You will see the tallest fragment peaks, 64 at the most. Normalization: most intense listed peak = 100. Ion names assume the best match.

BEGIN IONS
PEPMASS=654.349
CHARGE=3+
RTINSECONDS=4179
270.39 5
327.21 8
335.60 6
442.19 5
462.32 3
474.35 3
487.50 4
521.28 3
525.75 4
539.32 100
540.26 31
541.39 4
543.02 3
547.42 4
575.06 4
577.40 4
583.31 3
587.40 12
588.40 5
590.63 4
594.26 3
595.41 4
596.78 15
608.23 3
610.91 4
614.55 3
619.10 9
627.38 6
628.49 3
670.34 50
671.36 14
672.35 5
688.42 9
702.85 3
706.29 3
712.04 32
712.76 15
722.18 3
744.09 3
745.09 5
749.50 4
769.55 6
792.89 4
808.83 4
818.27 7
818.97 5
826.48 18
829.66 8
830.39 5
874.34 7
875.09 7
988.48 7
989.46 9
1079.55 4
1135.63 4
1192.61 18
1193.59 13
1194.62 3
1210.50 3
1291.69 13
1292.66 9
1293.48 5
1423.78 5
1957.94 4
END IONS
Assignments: {"y5": 539.32, "y6": 670.34, "b13++": 712.04, "y5 iso1": 540.26, "b11": 1192.61, "y8": 826.48, "b11++": 596.78, "b12": 1291.69, "b11 iso1": 1193.59, "b5": 587.40, "b12 iso1": 1292.66, "b6": 688.42, "y16++": 874.34, "b9": 988.48, "y7": 769.55, "y5++": 270.39, "b5 iso1": 588.40, "y4": 442.19, "y9++": 487.50, "b10": 1135.63, "y5-H2O": 521.28, "b13-H2O++": 702.85, "b4": 474.35}
Best hit: NVIFLTNDAFGVMPPVAR
ID confidence: secure, 99%
Runners-up: nothing close
Cleavages seen: 10 of 17; Order not fixed by the main ion series: N1-V2, I3-F4, N7-A9, P15-R18

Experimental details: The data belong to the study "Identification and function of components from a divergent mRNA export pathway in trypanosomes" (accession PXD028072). Sample organism: Trypanosoma cruzi Dm28c. The digest was prepared with trypsin. The measurements were made on LTQ Orbitrap XL ETD. Fragments were measured at unit resolution, so match them within 0.5 m/z.